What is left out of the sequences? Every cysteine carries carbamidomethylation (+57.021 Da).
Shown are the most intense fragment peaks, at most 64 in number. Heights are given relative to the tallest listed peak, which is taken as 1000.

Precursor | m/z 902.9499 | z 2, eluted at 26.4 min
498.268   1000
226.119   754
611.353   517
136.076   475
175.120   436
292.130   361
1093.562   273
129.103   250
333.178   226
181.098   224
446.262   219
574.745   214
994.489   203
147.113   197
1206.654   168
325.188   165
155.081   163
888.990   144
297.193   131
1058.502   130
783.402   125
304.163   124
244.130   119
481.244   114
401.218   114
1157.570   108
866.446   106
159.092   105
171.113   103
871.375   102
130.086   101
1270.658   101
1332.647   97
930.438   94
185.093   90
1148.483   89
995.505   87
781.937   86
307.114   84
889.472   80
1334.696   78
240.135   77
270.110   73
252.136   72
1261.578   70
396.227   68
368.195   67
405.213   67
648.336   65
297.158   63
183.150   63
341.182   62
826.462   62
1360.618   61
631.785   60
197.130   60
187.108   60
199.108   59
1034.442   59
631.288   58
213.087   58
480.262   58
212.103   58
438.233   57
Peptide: GSVYQIVQM(+15.99)GDLPPER, very strong
PTMs: oxidation on M9 | Chemical formula: C78H125N21O26S | Monoisotopic mass: 1803.8825 Da | Precursor mass error: +1.5 ppm | Intensity explained: 55% | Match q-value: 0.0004 | Organism: Nitrospira moscoviensis
Peak identities:
498.268   1000 y_4
226.119   754 b_3-H2O
611.353   517 y_5
136.076   475 imm. Y
175.120   436 y_1
292.130   361 int YQ
1093.562   273 y_10-CH4SO
129.103   250 unknown
333.178   226 unknown
181.098   224 unknown
446.262   219 unknown
574.745   214 unknown
994.489   203 unknown
147.113   197 unknown
1206.654   168 y_11-CH4SO
325.188   165 unknown
155.081   163 unknown
888.990   144 unknown
297.193   131 unknown
1058.502   130 y_9
783.402   125 y_7
304.163   124 y_2
244.130   119 b_3
481.244   114 y_4-NH3
401.218   114 y_3
1157.570   108 y_10
866.446   106 y_8-CH4SO
159.092   105 unknown
171.113   103 unknown
871.375   102 unknown
130.086   101 unknown
1270.658   101 y_11
1332.647   97 unknown
930.438   94 y_8
185.093   90 unknown
1148.483   89 unknown
995.505   87 unknown
781.937   86 unknown
307.114   84 unknown
889.472   80 unknown
1334.696   78 unknown
240.135   77 unknown
270.110   73 unknown
252.136   72 unknown
1261.578   70 unknown
396.227   68 unknown
368.195   67 unknown
405.213   67 int YQI
648.336   65 b_6
297.158   63 unknown
183.150   63 unknown
341.182   62 unknown
826.462   62 unknown
1360.618   61 unknown
631.785   60 unknown
197.130   60 unknown
187.108   60 int SV
199.108   59 unknown
1034.442   59 unknown
631.288   58 unknown
213.087   58 unknown
480.262   58 y_4-H2O
212.103   58 unknown
438.233   57 unknown

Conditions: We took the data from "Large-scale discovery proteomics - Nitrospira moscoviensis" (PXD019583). The sample material stems from Nitrospira moscoviensis. The peptides result from digestion with trypsin. The measurements were made on Q Exactive.